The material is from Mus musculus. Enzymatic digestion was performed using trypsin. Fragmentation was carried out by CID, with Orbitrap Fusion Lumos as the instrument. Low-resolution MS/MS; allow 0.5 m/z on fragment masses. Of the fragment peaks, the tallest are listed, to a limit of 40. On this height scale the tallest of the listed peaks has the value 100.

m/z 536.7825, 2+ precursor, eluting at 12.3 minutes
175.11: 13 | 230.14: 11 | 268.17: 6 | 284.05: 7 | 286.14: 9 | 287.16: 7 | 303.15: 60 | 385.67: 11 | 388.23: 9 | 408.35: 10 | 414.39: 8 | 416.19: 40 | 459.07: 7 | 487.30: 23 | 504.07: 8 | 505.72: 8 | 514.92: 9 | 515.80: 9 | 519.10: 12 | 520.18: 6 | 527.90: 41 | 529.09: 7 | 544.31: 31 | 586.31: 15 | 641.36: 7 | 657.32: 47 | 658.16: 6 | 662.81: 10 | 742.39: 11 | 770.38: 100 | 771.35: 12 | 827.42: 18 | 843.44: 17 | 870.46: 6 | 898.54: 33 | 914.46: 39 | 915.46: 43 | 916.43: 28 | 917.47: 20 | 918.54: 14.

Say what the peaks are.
{"175.11": "y1", "286.14": "y2-NH3", "287.16": "b1", "303.15": "y2", "487.30": "b3", "527.90": "p-H2O²⁺", "544.31": "b4", "586.31": "y5", "641.36": "b5", "742.39": "a6", "770.38": "b6", "771.35": "b6 13C", "870.46": "a7", "898.54": "b7"}

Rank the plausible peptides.
(tmt)-GAEGPEQR (prob. 0.85) or (tmt)-GEAGPEQR (prob. 0.10)
The peaks leave doubt about the order of one residue pair.

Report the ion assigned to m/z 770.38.
Assignment for m/z 770.38: b6, i.e. the first 6 residues (GAEGPE), charge 1+.

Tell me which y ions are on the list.
y1, y2 and y5.

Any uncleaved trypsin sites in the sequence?
None were missed.